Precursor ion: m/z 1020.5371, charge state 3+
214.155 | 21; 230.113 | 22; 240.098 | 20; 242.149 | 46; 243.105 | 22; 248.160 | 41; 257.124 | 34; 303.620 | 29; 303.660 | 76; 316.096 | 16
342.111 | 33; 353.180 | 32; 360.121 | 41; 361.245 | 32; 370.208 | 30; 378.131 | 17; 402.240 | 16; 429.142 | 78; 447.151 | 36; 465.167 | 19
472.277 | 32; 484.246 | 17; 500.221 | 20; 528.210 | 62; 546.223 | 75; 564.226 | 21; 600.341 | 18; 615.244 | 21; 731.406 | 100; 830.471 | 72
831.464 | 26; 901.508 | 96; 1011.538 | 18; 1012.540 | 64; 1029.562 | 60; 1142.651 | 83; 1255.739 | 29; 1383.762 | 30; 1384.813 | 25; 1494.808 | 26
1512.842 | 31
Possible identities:
- ETM[+15.9949]SVSLNQTVTQLQQLLQAVNQQLTK 0.90
Modified residues: oxidation on M3
Molecular formula: C129H223N37O46S
Precursor mass error: -2.4 ppm
Share of listed intensity explained: 65%
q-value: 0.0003
Taxon: Homo sapiens
Labelled peaks: {"y(2) +TK": 248.160, "y(3) +L": 361.245, "y(6) +NQQ": 731.406, "y(7) +V": 830.471, "y(8) +A": 901.508, "y(9) +Q": 1029.562, "y(10) +L": 1142.651, "y(11) +L": 1255.739, "b(3) +ETM[+15.9949]": 378.131, "b(4) +S": 465.167, "b(5) +V": 564.226, "y(4)-NH3": 472.277, "y(5)-NH3": 600.341, "y(9)-H2O": 1011.538, "y(9)-NH3": 1012.540, "y(13)-NH3": 1494.808, "b(3)-H2O": 360.121, "b(4)-H2O": 447.151, "b(5)-H2O": 546.223, "QL-CO internal": 214.155, "QT internal": 230.113, "QL internal": 242.149, "QQ internal": 257.124, "QLQ internal": 370.208}

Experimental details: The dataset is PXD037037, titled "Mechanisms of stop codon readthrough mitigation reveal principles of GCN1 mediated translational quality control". Organisms in this study: Caenorhabditis elegans and Homo sapiens. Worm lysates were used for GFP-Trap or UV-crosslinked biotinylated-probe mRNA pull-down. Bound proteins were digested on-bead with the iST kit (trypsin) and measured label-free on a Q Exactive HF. The enzyme used for digestion was trypsin. The instrument in this experiment was Q Exactive HF; ions were fragmented by HCD.